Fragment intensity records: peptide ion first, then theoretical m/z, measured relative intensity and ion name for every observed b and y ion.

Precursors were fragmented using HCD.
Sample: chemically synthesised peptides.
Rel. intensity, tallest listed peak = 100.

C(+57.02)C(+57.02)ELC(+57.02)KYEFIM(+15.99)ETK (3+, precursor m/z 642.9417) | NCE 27
147.113; 26 "y1" / 248.160; 51 "y2" / 319.165; 6 "y5^2+" / 321.069; 54 "b2" / 377.203; 14 "y3"
392.699; 10 "y6^2+" / 426.164; 8 "b6^2+" / 450.111; 56 "b3" / 507.696; 19 "b7^2+" / 524.238; 46 "y4"
538.752; 5 "y8^2+" / 563.195; 42 "b4" / 572.217; 29 "b8^2+" / 602.800; 30 "y9^2+" / 645.751; 20 "b9^2+"
682.815; 58 "y10^2+" / 702.293; 4 "b10^2+" / 723.226; 23 "b5" / 739.357; 52 "y11^2+" / 775.811; 3 "b11^2+"
784.391; 100 "y6" / 803.878; 89 "y12^2+" / 840.332; 4 "b12^2+" / 851.321; 12 "b6" / 883.894; 44 "y13^2+"
913.434; 67 "y7" / 1014.384; 7 "b7" / 1076.497; 45 "y8" / 1143.427; 11 "b8" / 1204.592; 6 "y9"
1290.495; 5 "b9" / 1364.622; 3 "y10" / 1403.579; 4 "b10"

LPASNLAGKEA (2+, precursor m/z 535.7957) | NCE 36
211.144; 53 "b2" / 219.098; 13 "y2" / 282.181; 13 "b3" / 347.193; 28 "y3" / 404.214; 58 "y4"
475.251; 53 "y5" / 479.254; 100 "y10^2+" / 483.256; 45 "b5" / 588.335; 21 "y6" / 596.340; 12 "b6"
667.377; 8 "b7" / 702.378; 15 "y7" / 724.399; 6 "b8" / 789.410; 73 "y8" / 852.494; 5 "b9"
860.447; 75 "y9" / 957.500; 40 "y10"

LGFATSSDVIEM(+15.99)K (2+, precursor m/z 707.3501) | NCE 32
147.113; 11 "y1" / 171.113; 26 "b2" / 294.148; 55 "y2" / 318.181; 100 "b3" / 389.218; 18 "b4"
423.191; 46 "y3" / 462.721; 1 "y8^2+" / 490.266; 4 "b5" / 513.245; 4 "y9^2+" / 536.275; 42 "y4"
548.763; 1 "y10^2+" / 577.298; 2 "b6" / 622.297; 2 "y11^2+" / 635.343; 21 "y5" / 650.808; 1 "y12^2+"
664.330; 1 "b7" / 750.370; 15 "y6" / 779.357; 4 "b8" / 837.402; 34 "y7" / 878.425; 4 "b9"
924.434; 63 "y8" / 991.509; 1 "b10" / 1025.482; 83 "y9" / 1096.519; 44 "y10" / 1120.552; 1 "b11"
1243.588; 4 "y11" / 1267.588; 1 "b12" / 1300.609; 11 "y12"

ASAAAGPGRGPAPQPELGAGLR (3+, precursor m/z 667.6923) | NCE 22
159.076; 7 "b2" / 230.114; 10 "b3" / 301.151; 27 "b4" / 372.188; 23 "b5" / 406.735; 14 "y8^2+"
429.209; 9 "b6" / 519.291; 25 "y10^2+" / 595.307; 12 "b14^2+" / 786.934; 66 "y16^2+" / 812.462; 25 "y8"
815.445; 100 "y17^2+" / 850.963; 52 "y18^2+" / 886.482; 19 "y19^2+" / 964.496; 14 "b12"

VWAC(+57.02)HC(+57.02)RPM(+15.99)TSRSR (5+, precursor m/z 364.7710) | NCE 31
175.119; 49 "y1" / 209.630; 10 "y3^2+" / 253.146; 81 "y4^2+" / 262.151; 17 "y2" / 286.155; 11 "b2"
303.670; 24 "y5^2+" / 336.179; 18 "y8^3+" / 377.187; 7 "y6^2+" / 389.522; 41 "y9^3+" / 425.714; 31 "y7^2+"
435.208; 89 "y10^3+" / 488.552; 81 "y11^3+" / 503.764; 9 "y8^2+" / 512.231; 100 "y12^3+" / 583.779; 25 "y9^2+"
652.309; 15 "y10^2+" / 654.282; 5 "b5"